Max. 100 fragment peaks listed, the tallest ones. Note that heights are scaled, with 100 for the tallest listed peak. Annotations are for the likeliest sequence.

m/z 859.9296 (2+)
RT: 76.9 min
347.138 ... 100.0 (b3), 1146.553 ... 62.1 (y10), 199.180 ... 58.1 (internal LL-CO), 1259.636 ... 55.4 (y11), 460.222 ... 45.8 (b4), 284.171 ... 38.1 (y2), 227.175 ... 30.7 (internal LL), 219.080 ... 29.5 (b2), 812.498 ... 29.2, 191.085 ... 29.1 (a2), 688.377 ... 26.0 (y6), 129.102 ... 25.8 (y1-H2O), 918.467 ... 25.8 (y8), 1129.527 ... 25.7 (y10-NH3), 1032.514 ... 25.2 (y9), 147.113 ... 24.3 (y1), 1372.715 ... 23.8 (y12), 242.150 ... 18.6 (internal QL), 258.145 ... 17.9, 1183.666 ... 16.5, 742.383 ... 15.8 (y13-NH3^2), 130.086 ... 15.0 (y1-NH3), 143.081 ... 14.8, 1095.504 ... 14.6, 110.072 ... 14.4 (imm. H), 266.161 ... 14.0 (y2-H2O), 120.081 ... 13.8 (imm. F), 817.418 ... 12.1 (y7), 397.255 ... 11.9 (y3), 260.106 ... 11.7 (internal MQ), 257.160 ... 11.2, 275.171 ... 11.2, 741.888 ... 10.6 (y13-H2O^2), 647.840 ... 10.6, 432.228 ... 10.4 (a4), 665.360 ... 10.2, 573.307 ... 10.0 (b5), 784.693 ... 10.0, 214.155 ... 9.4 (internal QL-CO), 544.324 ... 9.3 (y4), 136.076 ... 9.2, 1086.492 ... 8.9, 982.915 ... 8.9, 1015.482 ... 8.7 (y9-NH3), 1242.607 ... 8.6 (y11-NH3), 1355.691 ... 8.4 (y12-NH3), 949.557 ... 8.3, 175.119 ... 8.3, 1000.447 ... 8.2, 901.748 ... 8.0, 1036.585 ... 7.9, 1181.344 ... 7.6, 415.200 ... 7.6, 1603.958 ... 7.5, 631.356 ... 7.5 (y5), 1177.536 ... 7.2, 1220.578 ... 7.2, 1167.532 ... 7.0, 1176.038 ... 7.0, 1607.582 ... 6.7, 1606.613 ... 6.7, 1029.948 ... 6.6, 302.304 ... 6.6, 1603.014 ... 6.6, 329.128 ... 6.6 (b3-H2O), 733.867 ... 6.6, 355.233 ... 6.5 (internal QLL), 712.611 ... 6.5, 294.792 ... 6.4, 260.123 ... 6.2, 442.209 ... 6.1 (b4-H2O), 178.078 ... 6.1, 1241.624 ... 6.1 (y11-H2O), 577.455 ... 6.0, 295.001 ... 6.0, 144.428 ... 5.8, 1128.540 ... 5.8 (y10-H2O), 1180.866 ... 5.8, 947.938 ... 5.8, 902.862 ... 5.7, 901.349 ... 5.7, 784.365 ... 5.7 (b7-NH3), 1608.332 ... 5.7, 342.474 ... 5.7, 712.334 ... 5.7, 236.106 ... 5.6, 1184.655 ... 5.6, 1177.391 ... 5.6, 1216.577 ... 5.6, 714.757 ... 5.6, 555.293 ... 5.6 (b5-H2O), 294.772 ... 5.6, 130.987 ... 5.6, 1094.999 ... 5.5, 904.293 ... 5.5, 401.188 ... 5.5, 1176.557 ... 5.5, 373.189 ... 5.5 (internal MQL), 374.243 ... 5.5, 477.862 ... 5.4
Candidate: SMQLLNNTEGSFLHK
Chance of being right: 0.99
PTMs: none
Monoisotopic mass: 1717.8458 Da
Precursor error: -0.6 ppm
Bonds covered: 13 of 14
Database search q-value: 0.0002
Source protein: Acetyl CoA carboxylase (A0A0F7SL53)
Residues: 967-981
Order not fixed by the main ion series: S1-M2

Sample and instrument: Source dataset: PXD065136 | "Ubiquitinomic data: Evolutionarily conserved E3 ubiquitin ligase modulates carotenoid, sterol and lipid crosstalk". Source organism: Phaffia rhodozyma. Experimental condition: strain: CBS 6938; material: cells; time: 12 h culture; extract: K-ε-GG ubiquitin remnant peptide enrichment. The enzyme used for digestion was trypsin. Instrument and fragmentation method: Q Exactive HF-X, HCD.